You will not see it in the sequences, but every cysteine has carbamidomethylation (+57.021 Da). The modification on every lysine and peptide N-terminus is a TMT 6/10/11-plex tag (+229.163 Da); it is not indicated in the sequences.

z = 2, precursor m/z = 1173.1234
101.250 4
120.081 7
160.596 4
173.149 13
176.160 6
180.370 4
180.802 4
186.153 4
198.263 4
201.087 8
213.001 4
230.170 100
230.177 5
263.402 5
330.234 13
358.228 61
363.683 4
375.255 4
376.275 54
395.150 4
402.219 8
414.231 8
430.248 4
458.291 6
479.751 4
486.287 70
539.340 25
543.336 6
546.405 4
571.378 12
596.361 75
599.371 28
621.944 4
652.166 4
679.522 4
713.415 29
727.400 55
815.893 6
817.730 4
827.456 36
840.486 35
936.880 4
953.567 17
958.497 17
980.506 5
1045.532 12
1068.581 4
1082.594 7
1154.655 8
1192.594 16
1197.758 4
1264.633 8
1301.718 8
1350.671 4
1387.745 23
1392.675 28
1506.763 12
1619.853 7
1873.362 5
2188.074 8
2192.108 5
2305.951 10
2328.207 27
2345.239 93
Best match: QQLNNMSFAEIIMGYK, 99%
Modifications: only the fixed ones
Calculated mass: 2344.2325 Da
Bond coverage: 14 of 15
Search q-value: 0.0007
Protein match: Signal transducer and activator of transcription 3 (STAT3, P40763)
Measured neutral mass: 2344.232 Da
Order taken from the database: A9-E10
What each peak is: 376.275 = y(1); 539.340 = y(2); 596.361 = y(3); 727.400 = y(4); 840.486 = y(5); 953.567 = y(6); 1387.745 = y(10); 358.228 = b(1); 486.287 = b(2); 599.371 = b(3); 713.415 = b(4); 827.456 = b(5); 958.497 = b(6); 1045.532 = b(7); 1192.594 = b(8); 1392.675 = b(10); 330.234 = a(1); 458.291 = a(2); 571.378 = a(3); 2345.239 = parent; 201.087 = int. AE; 120.081 = F immonium; 230.170 = intact tag

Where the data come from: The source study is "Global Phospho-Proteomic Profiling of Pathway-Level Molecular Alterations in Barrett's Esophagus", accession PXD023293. The sample was prepared from Homo sapiens. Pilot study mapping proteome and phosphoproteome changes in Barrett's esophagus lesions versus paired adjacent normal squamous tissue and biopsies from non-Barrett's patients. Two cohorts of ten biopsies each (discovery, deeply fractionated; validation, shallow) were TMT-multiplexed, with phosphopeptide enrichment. Conditions of this sample: material: esophageal biopsy; multiplexed: Barrett's esophagus, paired adjacent normal and non-Barrett's control biopsies. Digested with trypsin. Mass spectrometer used: Q Exactive HF-X. Fragments with a clear isotope pattern were recalculated as singly charged ions.